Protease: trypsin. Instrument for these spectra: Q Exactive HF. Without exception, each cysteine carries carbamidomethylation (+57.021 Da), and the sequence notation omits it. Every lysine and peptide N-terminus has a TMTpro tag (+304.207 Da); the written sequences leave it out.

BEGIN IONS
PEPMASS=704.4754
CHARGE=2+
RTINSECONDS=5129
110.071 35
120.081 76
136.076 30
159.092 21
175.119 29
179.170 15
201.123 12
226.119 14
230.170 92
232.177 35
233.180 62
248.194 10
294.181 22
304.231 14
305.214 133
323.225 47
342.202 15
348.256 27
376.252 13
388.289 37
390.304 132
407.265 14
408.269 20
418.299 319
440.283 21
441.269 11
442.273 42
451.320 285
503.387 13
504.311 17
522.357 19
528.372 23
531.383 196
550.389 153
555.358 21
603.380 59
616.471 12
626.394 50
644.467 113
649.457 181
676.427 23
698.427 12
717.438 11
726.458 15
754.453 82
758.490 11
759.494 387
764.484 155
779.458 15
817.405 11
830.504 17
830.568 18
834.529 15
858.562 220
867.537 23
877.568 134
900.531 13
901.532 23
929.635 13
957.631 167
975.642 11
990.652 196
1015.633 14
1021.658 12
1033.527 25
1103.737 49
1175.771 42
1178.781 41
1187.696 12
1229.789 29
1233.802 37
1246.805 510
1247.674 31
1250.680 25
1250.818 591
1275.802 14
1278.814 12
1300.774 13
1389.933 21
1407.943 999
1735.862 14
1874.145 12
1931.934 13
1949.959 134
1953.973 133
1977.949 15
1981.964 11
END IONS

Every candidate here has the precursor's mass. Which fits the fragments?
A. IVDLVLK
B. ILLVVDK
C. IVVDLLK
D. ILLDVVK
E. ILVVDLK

D = ILLDVVK.

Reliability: confident
Peak identities: 305.214 [tag ion], 342.202 [internal LLD], 390.304 [a1], 418.299 [b1], 441.269 [internal LLDV], 451.320 [y1], 503.387 [a2], 531.383 [b2], 550.389 [y2], 616.471 [a3], 644.467 [b3], 649.457 [y3], 759.494 [b4], 764.484 [y4], 830.568 [a5], 858.562 [b5], 877.568 [y5], 929.635 [a6], 957.631 [b6], 990.652 [y6], 1407.943 [p]